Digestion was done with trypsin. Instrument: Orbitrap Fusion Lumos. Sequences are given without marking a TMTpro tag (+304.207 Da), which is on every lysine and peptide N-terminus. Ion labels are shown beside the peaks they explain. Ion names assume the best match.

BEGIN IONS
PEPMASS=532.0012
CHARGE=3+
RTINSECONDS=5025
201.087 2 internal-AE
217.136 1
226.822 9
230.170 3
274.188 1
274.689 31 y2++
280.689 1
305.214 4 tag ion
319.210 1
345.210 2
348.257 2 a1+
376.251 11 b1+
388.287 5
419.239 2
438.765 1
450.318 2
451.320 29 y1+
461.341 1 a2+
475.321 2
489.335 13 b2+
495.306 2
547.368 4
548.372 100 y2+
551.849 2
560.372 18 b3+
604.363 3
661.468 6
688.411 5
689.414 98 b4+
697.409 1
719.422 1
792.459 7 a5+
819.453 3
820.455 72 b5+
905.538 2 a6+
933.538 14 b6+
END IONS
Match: AIAEMILPK
Estimated confidence: high
Modified residues: only the fixed ones; Monoisotopic mass: 1592.9821 Da; Error: -0.2 ppm; Matched intensity: 87%; Bond coverage: 8 of 8; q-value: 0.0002; Neutral mass: 1592.982 Da; Order not shown by the fragments: none